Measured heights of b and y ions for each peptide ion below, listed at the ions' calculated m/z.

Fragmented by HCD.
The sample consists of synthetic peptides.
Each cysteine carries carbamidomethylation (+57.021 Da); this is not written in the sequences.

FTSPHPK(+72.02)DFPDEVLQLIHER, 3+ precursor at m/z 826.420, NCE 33
175.12  78.5 (y(1))
249.12  20.7 (b(2))
433.21  34.6 (b(4))
441.22  24.4 (y(3))
674.86  100.0 (y(11) 2+)
748.40  31.7 (y(12) 2+)
795.45  51.9 (y(6))
908.53  94.1 (y(7))
1007.60  34.5 (y(8))
1348.72  48.1 (y(11))

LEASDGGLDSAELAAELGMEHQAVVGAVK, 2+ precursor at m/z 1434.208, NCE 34
147.11  43.8 (y(1))
243.13  82.4 (b(2))
246.18  21.5 (y(2))
314.17  26.3 (b(3))
374.24  100.0 (y(4))
473.31  62.8 (y(5))
516.23  31.9 (b(5))
572.38  32.8 (y(6))
630.27  41.3 (b(7))
643.41  55.0 (y(7))
743.36  27.8 (b(8))
771.47  38.1 (y(8))
858.38  22.6 (b(9))
908.53  40.0 (y(9))
1016.45  22.6 (b(11))
1037.57  24.4 (y(10))
1225.64  54.5 (y(12))
1338.72  42.3 (y(13))
1467.76  29.3 (y(14))
1538.80  70.2 (y(15))

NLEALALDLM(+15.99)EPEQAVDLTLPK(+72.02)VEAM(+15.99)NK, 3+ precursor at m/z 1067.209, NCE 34
147.11  16.7 (y(1))
228.13  41.0 (b(2))
261.16  7.4 (y(2))
357.18  31.9 (b(3))
408.19  11.2 (y(3))
428.21  42.0 (b(4))
479.23  15.3 (y(4))
502.76  31.0 (y(8) 2+)
541.30  10.5 (b(5))
608.27  19.8 (y(5))
612.34  19.9 (b(6))
707.34  10.0 (y(6))
725.42  13.2 (b(7))
840.45  12.5 (b(8))
907.46  8.7 (y(7))
953.53  10.5 (b(9))
1004.51  100.0 (y(8))
1117.59  15.3 (y(9))
1218.64  16.1 (y(10))

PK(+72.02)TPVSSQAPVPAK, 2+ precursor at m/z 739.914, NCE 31
147.11  45.6 (y(1))
218.15  8.6 (y(2))
298.18  95.2 (b(2))
315.20  100.0 (y(3))
399.22  89.1 (b(3))
399.23  89.1 (y(8) 2+)
414.27  2.9 (y(4))
449.24  2.7 (b(8) 2+)
484.76  1.8 (b(9) 2+)
511.32  31.7 (y(5))
533.28  5.2 (b(10) 2+)
540.81  10.4 (y(11) 2+)
582.36  15.2 (y(6))
582.82  3.2 (b(11) 2+)
591.33  4.4 (y(12) 2+)
595.34  13.0 (b(5))
631.34  0.9 (b(12) 2+)
666.86  0.4 (b(13) 2+)
682.38  5.4 (b(6))
710.42  2.6 (y(7))
769.41  1.5 (b(7))
797.45  6.0 (y(8))
884.48  22.4 (y(9))
897.47  2.4 (b(8))
968.50  5.7 (b(9))
983.55  3.6 (y(10))
1065.56  1.0 (b(10))
1080.60  72.0 (y(11))
1164.63  5.0 (b(11))
1181.65  39.4 (y(12))
1261.68  1.4 (b(12))
1332.72  0.7 (b(13))
1381.77  2.3 (y(13))

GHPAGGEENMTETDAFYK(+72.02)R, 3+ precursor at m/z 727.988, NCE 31
175.12  100.0 (y(1))
195.09  52.0 (b(2))
363.18  6.8 (b(4))
368.16  2.6 (b(8) 2+)
375.24  3.4 (y(2))
425.18  7.4 (b(9) 2+)
436.22  2.2 (y(6) 2+)
490.70  3.3 (b(10) 2+)
538.30  27.4 (y(3))
541.22  4.7 (b(11) 2+)
551.26  4.2 (y(8) 2+)
606.26  23.4 (b(7))
685.37  28.1 (y(4))
735.31  11.6 (b(8))
756.40  12.6 (y(5))
849.35  22.3 (b(9))
871.43  16.3 (y(6))
910.39  15.4 (y(15) 2+)
972.48  26.4 (y(7))
980.39  15.9 (b(10))
994.44  5.4 (y(17) 2+)
1101.52  22.7 (y(8))
1202.57  14.8 (y(9))
1210.48  5.0 (b(12))
1333.61  9.6 (y(10))

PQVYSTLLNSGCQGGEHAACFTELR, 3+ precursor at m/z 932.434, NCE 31
175.12  17.5 (y(1))
209.13  0.2 (y(3) 2+)
226.12  100.0 (b(2))
288.20  17.9 (y(2))
325.19  48.9 (b(3))
417.25  4.3 (y(3))
484.24  0.2 (y(8) 2+)
488.25  12.7 (b(4))
518.29  5.9 (y(4))
552.77  6.4 (y(9) 2+)
575.28  3.2 (b(5))
617.29  0.3 (y(10) 2+)
645.80  1.0 (y(11) 2+)
665.36  5.4 (y(5))
674.31  2.9 (y(12) 2+)
676.33  2.6 (b(6))
738.34  1.1 (y(13) 2+)
789.41  3.9 (b(7))
818.35  1.5 (y(14) 2+)
825.39  7.5 (y(6))
846.86  6.2 (y(15) 2+)
890.38  10.2 (y(16) 2+)
896.43  15.8 (y(7))
902.50  2.6 (b(8))
914.92  0.6 (b(17) 2+)
947.40  14.3 (y(17) 2+)
950.44  0.4 (b(18) 2+)
967.47  13.7 (y(8))
1003.94  11.9 (y(18) 2+)
1016.54  0.6 (b(9))
1060.49  7.2 (y(19) 2+)
1065.97  0.3 (b(20) 2+)
1104.53  10.2 (y(9))
1111.01  6.3 (y(20) 2+)
1139.50  0.3 (b(21) 2+)
1154.53  11.0 (y(21) 2+)
1233.57  1.0 (y(10))
1236.06  10.3 (y(22) 2+)
1285.59  8.2 (y(23) 2+)
1290.59  2.6 (y(11))
1320.63  0.2 (b(12))
1347.61  6.8 (y(12))
1349.62  2.2 (y(24) 2+)
1475.67  2.3 (y(13))
1635.70  0.4 (y(14))
1691.77  0.1 (b(16))
1692.72  2.7 (y(15))
1779.75  2.2 (y(16))
1828.83  0.2 (b(17))
1893.80  1.8 (y(17))

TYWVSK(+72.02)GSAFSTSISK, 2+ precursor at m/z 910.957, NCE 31
147.11  100.0 (y(1))
234.14  36.1 (y(2))
265.12  57.1 (b(2))
434.26  36.4 (y(4))
451.20  68.8 (b(3))
464.24  23.2 (y(9) 2+)
535.31  19.6 (y(5))
550.27  27.2 (b(4))
622.34  43.7 (y(6))
643.81  12.2 (b(11) 2+)
694.33  20.4 (b(12) 2+)
769.41  22.1 (y(7))
778.90  20.5 (y(14) 2+)
794.39  11.7 (b(14) 2+)
837.41  9.0 (b(6))
840.45  20.3 (y(8))
927.48  5.9 (y(9))
984.50  89.7 (y(10))
1184.62  33.3 (y(11))
1199.57  14.6 (b(10))
1271.65  98.4 (y(12))
1286.61  3.0 (b(11))
1370.72  13.6 (y(13))
1387.65  2.7 (b(12))

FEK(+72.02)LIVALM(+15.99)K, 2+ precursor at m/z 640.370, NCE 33
147.11  32.4 (y(1))
277.12  23.9 (b(2))
294.15  48.9 (y(2))
407.23  24.7 (y(3))
477.23  100.0 (b(3))
478.27  38.8 (y(4))
502.31  5.1 (y(8) 2+)
577.34  50.2 (y(5))
590.32  14.2 (b(4))
690.42  56.4 (y(6))
803.51  47.5 (y(7))
986.59  3.8 (b(8))
1003.62  30.2 (y(8))

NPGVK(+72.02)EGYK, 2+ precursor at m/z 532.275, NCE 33
147.11  18.1 (y(1))
212.10  15.4 (b(2))
269.12  6.2 (b(3))
310.18  6.2 (y(2))
348.68  1.4 (y(5) 2+)
349.18  0.7 (b(6) 2+)
367.20  22.2 (y(3))
368.19  3.3 (b(4))
398.22  2.1 (y(6) 2+)
426.73  1.0 (y(7) 2+)
475.25  100.0 (y(8) 2+)
496.24  28.2 (y(4))
568.31  0.9 (b(5))
696.36  56.4 (y(5))
697.35  16.9 (b(6))
754.37  0.7 (b(7))
795.42  26.8 (y(6))
852.45  52.0 (y(7))
917.44  0.5 (b(8))
949.50  5.8 (y(8))